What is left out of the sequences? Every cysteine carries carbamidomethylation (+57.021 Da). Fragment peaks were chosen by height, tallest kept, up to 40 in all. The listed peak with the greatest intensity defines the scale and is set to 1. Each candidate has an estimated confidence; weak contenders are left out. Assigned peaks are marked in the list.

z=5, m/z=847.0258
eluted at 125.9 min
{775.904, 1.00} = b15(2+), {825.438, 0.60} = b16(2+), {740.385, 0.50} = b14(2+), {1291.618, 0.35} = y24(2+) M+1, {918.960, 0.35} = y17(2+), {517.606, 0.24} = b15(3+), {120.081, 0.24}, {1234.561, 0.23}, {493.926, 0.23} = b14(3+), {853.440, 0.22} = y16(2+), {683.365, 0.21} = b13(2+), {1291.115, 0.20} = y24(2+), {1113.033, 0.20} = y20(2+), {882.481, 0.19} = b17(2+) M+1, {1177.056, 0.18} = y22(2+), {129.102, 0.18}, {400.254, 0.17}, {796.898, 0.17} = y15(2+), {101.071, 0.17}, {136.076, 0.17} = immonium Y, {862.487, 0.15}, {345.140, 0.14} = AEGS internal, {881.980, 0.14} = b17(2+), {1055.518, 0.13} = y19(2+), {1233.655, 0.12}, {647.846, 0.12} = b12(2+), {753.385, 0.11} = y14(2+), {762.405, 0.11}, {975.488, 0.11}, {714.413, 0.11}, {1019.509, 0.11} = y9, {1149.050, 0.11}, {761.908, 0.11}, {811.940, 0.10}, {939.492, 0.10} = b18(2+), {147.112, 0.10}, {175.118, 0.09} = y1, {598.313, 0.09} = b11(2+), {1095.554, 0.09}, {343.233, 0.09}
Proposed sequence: KPRPTRAEGSDVANAVLDGADCIMLSGETAKGDYPLEAVR via the M+1 peak 90%
Backbone bonds with an ion: 16 of 39
Organism: Homo sapiens
Observed mass: 4230.093 Da (M+1 peak)
Residues the ladder does not order: K1-D11, G19-A20, C22-I23, G27-K31, G32-V39

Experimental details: The sample originates from Homo sapiens. Proteolysis was carried out with trypsin. The data were collected using HCD fragmentation.